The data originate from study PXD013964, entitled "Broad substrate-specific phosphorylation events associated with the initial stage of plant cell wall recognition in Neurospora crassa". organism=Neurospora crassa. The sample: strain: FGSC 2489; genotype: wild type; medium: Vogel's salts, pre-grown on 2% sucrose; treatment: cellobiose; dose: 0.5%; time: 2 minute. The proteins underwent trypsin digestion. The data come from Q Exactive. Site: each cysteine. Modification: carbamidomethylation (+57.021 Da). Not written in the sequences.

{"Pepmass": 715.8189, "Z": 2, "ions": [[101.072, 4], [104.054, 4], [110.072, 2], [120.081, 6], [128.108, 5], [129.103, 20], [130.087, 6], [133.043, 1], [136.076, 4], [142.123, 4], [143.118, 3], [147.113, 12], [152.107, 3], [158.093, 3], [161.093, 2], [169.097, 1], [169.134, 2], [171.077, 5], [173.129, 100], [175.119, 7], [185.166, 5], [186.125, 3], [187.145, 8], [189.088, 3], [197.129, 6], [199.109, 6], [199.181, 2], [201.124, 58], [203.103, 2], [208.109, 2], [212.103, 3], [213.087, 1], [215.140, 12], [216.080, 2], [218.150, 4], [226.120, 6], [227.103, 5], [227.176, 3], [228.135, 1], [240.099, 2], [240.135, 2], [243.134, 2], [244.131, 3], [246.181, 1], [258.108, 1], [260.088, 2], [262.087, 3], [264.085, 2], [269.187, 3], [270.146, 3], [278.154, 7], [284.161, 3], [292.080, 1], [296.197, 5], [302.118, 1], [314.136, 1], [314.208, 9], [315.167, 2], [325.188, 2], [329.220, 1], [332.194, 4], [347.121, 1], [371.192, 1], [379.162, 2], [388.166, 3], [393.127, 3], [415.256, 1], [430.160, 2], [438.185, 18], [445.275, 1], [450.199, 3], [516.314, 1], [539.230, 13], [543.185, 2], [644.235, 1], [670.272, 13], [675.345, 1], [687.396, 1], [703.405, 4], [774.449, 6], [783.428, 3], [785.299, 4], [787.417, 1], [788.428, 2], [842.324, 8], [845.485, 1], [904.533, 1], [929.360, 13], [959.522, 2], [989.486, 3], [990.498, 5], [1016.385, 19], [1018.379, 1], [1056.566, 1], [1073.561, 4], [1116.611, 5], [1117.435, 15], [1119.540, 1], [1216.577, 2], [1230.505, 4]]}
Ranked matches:
* SILTSSGDMTCMK [near certain]
Chemical formula: C56H99N15O22S3 | Monoisotopic mass: 1429.6251 Da | Error: -1.3 ppm | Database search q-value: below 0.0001 | Protein's organism: Neurospora crassa
Assigned peaks: 173.129 a2, 201.124 b2, 129.103 y1-H2O, 1016.385 y9, 438.185 y3, 1117.435 y10, 539.230 y4, 929.360 y8, 670.272 y5, 147.113 y1, 215.140 int LT, 314.208 b3, 187.145 int LT-CO, 842.324 y7, 278.154 y2, 197.129 int LT-H2O, 130.087 y1-NH3, 171.077 int TS-H2O, 296.197 b3-H2O, 104.054 immonium M, 785.299 y6, 393.127 int MTC, 227.176 int IL, 189.088 int TS, 262.087 int TC, 264.085 int CM-CO, 260.088 int SGD, 199.181 int IL-CO, 161.093 int TS-CO, 292.080 int CM, 415.256 b4, 347.121 int SSGD, 133.043 immonium C(cam)